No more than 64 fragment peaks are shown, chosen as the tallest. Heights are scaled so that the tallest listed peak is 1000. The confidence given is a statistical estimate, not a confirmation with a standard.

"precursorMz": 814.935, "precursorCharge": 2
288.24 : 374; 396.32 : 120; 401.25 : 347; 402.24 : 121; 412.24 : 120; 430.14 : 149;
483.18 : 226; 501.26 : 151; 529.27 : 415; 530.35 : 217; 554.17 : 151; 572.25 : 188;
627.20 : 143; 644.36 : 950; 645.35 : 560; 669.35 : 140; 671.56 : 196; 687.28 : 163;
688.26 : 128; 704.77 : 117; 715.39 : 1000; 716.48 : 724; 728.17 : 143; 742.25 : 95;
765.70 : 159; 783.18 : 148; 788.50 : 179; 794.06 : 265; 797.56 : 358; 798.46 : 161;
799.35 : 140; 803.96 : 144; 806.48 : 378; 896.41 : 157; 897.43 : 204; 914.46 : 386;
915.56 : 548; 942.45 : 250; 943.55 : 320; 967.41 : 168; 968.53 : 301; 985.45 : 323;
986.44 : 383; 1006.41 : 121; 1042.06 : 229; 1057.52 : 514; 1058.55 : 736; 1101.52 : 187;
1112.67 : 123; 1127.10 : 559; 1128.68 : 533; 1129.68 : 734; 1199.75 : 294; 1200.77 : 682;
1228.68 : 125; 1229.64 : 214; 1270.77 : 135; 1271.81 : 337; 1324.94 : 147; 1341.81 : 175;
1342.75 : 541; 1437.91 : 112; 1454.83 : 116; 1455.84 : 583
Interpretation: SSIAAAADQVADQLLR
ID confidence: high
Other contenders: none
PTMs: none
Cleavages seen: 11 of 15
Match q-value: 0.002
Residues the ladder does not order: Q9-V10, D12-Q13, L15-R16
Ion assignments:
ion	m/z
y(2)	288.24
y(3)	401.25
y(5)	644.36
y(6)	715.39
y(8)	942.45
y(9)	1057.52
y(10)	1128.68
y(11)	1199.75
y(12)	1270.77
y(13)++	671.56
y(14)	1454.83
y(14)++	728.17
b(5)	430.14
b(6)	501.26
b(7)	572.25
b(8)	687.28
b(10)	914.46
b(11)	985.45
b(13)	1228.68
b(5)-H2O	412.24
b(6)-H2O	483.18
b(8)-H2O	669.35
b(10)-H2O	896.41
b(10)-NH3	897.43
b(11)-H2O	967.41
y(4) or y(9)++	529.27
y(13) or b(14)	1341.81

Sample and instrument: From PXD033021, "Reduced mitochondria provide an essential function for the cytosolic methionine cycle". Organism(s): Paratrimastix pyriformis. Recorded for this sample: material: cells; tmt channels: differential centrifugation subcellular fractions (LOPIT). Proteins were subjected to digestion with trypsin. Mass spectrometer Orbitrap Fusion, fragmentation CID. Fragment tolerance: 0.5 m/z.